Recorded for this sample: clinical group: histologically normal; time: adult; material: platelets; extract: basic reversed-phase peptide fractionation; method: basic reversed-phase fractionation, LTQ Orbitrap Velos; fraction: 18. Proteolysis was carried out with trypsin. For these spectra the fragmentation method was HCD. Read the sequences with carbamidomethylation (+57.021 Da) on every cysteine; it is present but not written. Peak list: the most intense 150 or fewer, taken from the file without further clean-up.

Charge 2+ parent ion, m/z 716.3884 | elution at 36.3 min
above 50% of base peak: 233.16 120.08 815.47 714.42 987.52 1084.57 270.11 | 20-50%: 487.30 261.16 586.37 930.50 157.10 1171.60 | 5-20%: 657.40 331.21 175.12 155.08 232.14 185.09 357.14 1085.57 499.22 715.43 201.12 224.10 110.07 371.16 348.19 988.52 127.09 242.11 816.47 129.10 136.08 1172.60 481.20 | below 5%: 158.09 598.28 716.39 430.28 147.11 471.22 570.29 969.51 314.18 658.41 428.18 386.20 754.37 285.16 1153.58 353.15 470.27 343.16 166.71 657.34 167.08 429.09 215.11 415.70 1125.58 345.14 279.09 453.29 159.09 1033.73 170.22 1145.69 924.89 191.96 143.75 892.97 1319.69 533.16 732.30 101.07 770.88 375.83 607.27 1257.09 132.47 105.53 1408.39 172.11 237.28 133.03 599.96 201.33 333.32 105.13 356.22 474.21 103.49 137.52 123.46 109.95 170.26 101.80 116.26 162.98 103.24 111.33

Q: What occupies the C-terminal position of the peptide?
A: It is arginine (R).

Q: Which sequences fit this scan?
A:
1. FLSPGDTGAVGVVGR, probability 0.99

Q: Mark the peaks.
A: 175.12 y1 | 232.14 y2 | 331.21 y3 | 430.28 y4 | 487.30 y5 | 586.37 y6 | 657.40 y7 | 714.42 y8 | 815.47 y9 | 930.50 y10 | 987.52 y11 | 1084.57 y12 | 1171.60 y13 | 261.16 b2 | 348.19 b3 | 158.09 y1-NH3 | 215.11 y2-NH3 | 314.18 y3-NH3 | 470.27 y5-NH3 | 969.51 y11-H2O | 1153.58 y13-H2O | 233.16 a2 | 127.09 int(PG-CO) | 129.10 int(VG-CO) | 155.08 int(PG) | 157.10 int(VG) | 167.08 int(SP-H2O) | 185.09 int(SP) | 201.12 int(LS) | 224.10 int(SPG-H2O) | 242.11 int(SPG) | 270.11 int(PGD) | 285.16 int(GAVG) | 345.14 int(DTGA) | 357.14 int(SPGD) | 371.16 int(PGDT) | 428.18 int(PGDTG) | 499.22 int(PGDTGA) | 120.08 imm. F | 658.41 y7 iso1 | 715.43 y8 iso1 | 816.47 y9 iso1 | 988.52 y11 iso1 | 1085.57 y12 iso1 | 1172.60 y13 iso1

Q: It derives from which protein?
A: RIPOR family member 3 (RIPOR3, Q96MK2), residues 7 to 21.

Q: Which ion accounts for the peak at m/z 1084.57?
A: Ion y12 is the peak at m/z 1084.57: the last 12 residues (PGDTGAVGVVGR), charge 1+.